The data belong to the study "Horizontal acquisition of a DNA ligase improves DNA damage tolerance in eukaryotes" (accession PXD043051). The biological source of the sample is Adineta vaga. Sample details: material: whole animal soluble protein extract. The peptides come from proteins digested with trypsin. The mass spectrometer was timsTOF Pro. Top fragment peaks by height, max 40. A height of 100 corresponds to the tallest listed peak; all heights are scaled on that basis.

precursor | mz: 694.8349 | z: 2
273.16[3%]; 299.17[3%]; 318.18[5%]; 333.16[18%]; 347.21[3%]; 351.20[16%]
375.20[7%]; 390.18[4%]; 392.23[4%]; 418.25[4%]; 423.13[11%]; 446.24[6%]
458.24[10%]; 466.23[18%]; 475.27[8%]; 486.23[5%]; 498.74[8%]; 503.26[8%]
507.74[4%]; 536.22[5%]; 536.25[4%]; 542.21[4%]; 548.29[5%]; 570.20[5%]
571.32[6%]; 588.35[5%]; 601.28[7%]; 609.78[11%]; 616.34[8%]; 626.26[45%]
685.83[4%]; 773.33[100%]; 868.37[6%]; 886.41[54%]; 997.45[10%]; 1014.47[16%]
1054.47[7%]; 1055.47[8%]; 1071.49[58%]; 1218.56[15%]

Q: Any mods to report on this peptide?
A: Yes (carbamidomethylation on C8).

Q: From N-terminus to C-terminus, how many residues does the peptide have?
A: 12 residues.

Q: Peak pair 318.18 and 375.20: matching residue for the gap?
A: Gap: 57.02 | Match: glycine (G) | Residue mass: 57.02

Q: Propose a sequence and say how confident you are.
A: GLFGQIFC[Carbamidomethyl]DFGK (almost certain)

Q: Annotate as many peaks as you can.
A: 773.33 [y6]; 1071.49 [y9]; 886.41 [y7]; 626.26 [y5]; 333.16 [FGQ internal]; 466.23 [y4]; 351.20 [y3]; 1014.47 [y8]; 1218.56 [y10]; 609.78 [y10++]; 423.13 [FC[Carbamidomethyl]D internal]; 997.45 [y8-NH3]; 616.34 [b6]; 503.26 [b5]; 475.27 [a5]; 1055.47 [y9-NH3 isotope]; 498.74 [y8-H2O++]; 1054.47 [y9-NH3]; 375.20 [b4]; 601.28 [y10-NH3++]; 446.24 [LFGQ internal]; 318.18 [b3]; 570.20 [FC[Carbamidomethyl]DF internal]; 536.22 [IFC[Carbamidomethyl]D internal]; 486.23 [b5-NH3]; 588.35 [a6]; 507.74 [y8++]; 536.25 [y9++]; 685.83 [parent-H2O++]; 299.17 [GQI internal]; 347.21 [a4]

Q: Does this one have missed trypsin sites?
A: None.